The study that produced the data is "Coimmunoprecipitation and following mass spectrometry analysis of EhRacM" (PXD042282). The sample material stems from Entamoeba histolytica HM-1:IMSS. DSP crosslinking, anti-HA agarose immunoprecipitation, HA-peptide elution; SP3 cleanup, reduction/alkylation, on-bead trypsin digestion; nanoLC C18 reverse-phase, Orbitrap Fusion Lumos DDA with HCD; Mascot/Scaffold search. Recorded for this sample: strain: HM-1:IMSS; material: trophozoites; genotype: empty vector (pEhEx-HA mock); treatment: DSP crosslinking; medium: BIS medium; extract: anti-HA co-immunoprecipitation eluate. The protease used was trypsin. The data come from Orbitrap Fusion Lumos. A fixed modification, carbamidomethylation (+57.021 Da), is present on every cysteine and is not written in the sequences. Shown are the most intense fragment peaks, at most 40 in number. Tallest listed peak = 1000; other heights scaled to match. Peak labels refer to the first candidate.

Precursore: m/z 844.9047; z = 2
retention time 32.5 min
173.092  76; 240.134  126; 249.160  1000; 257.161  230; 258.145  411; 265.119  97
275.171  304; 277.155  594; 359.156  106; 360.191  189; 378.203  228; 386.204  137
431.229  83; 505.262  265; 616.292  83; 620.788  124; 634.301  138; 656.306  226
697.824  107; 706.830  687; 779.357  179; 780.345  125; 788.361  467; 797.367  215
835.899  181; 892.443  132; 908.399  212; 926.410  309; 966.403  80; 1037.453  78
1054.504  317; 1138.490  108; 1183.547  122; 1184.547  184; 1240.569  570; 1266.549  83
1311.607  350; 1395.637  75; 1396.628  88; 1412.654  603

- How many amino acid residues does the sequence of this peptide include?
  14 residues.

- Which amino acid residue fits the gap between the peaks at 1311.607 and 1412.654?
  Spacing 101.047 -> threonine (T), residue mass 101.048.

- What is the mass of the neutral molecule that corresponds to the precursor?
  1687.795 Da, the result of (m/z minus 1.00728) times 2.

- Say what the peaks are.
  275.17: y2 +QK | 505.26: y4 +TE | 634.30: y5 +E | 797.37: y6 +Y | 926.41: y7 +E | 1054.50: y8 +K | 1183.55: y9 +E | 1240.57: y10 +G | 620.79: y10(2+) | 1311.61: y11 +A | 656.31: y11(2+) | 1412.65: y12 +T | 706.83: y12(2+) | 788.36: y13(2+) +Y | 277.16: b2 +IY | 378.20: b3 +T | 892.44: b8 | 1184.55: b10 +YE | 257.16: y2-H2O | 258.15: y2-NH3 | 386.20: y3-H2O | 616.29: y5-H2O | 779.36: y6-H2O | 780.35: y6-NH3 | 908.40: y7-H2O | 1395.64: y12-NH3 | 697.82: y12-H2O(2+) | 360.19: b3-H2O | 431.23: b4-H2O | 1396.63: b12-H2O | 249.16: a2 | 835.90: precursor-H2O(2+) | 173.09: TA internal | 265.12: YT internal | 359.16: TEQ internal

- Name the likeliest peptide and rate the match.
  - IYTAGEKEYETEQK	0.99

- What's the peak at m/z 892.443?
  That's b8 at m/z 892.443, in other words the first 8 residues (IYTAGEKE), charge 1+.

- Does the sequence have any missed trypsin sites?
  Missed cleavages: 1; C-terminal to K7.

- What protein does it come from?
  Malate dehydrogenase, putative (EHI_165350, C4M213), residues 323 to 336 (not unique: other genes encoding it, 1).